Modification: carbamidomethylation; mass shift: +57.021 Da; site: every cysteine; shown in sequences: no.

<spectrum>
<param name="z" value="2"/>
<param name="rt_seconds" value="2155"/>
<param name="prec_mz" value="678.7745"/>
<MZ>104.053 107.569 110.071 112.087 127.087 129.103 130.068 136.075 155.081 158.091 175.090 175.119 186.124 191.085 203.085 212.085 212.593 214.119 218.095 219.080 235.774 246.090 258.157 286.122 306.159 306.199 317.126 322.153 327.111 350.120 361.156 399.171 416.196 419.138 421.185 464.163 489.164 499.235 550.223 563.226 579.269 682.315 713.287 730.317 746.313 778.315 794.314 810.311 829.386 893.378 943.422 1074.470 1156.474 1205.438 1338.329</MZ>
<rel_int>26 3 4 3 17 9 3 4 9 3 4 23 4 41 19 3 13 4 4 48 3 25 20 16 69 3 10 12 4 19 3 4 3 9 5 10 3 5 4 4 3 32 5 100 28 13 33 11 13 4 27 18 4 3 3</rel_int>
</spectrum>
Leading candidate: M[Oxidation]AMNVPM[Oxidation]EDMR, likely / MAM[Oxidation]NVPM[Oxidation]EDMR, unlikely
The doubt is over which residue is modified.
Measured neutral mass: 1355.534 Da
Fragment assignments, assuming the first: 175.119 = y1+, 306.159 = y2+, 421.185 = y3+, 550.223 = y4+, 794.314 = y6+, 893.378 = y7+, 219.080 = b2+, 350.120 = b3+, 464.163 = b4+, 563.226 = b5+, 158.091 = y1-NH3+, 730.317 = y6-CH4SO+, 829.386 = y7-CH4SO+, 943.422 = y8-CH4SO+, 1074.470 = y9-CH4SO+, 155.081 = b2-CH4SO+, 286.122 = b3-CH4SO+, 499.235 = b5-CH4SO+, 191.085 = a2+, 317.126 = AMN internal, 416.196 = AMNV internal, 489.164 = PM[Oxidation]ED internal, 104.053 = M immonium, 112.087 = R-NH3 immonium

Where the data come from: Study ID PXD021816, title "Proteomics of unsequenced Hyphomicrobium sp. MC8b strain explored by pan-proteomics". The sample was taken from Hyphomicrobium sp. MC8b. The sample: strain: MC8b; material: cells; medium: mineral minimal medium; time: exponential phase; genome: PRJEB40967. The digesting enzyme was trypsin. Acquisition instrument: Q Exactive HF.